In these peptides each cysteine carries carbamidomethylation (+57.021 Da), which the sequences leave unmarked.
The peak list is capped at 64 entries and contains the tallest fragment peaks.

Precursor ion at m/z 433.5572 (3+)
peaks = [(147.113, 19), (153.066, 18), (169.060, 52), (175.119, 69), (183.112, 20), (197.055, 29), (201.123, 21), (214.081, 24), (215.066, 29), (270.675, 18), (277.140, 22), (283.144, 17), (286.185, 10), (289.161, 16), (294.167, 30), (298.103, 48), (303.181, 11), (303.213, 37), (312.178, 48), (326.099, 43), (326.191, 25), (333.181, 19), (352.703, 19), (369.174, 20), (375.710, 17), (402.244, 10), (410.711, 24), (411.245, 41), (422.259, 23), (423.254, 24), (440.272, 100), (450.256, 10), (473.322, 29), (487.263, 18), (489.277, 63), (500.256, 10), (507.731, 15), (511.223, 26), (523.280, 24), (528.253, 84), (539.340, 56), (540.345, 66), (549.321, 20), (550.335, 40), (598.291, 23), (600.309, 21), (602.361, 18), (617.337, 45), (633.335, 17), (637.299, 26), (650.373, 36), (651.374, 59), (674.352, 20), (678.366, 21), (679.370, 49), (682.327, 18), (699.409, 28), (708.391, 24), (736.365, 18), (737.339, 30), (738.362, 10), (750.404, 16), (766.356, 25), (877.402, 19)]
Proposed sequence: QRENPGQSLNR
Probability correct: 0.99
Lower-ranked matches: -
Theoretical neutral mass: 1297.6487 Da | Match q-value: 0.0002 | Source protein: Homeobox protein cut-like 1 (CUX1, P39880) | Position in protein: 630-640 | Taxon: Homo sapiens | Neutral mass: 1297.650 Da
Peaks accounted for: 175.119 (y1); 289.161 (y2); 402.244 (y3); 489.277 (y4); 500.256 (a4); 511.223 (b4-NH3); 528.253 (b4); 600.309 (y5-NH3); 617.337 (y5); 674.352 (y6); 682.327 (b6)

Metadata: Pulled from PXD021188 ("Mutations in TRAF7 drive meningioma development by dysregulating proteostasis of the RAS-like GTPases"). The specimen is from Homo sapiens. Conditions of this sample: material: primary meningeal cells; extract: tryptic digest, total proteome. The enzyme used for digestion was trypsin. Run on Q Exactive HF.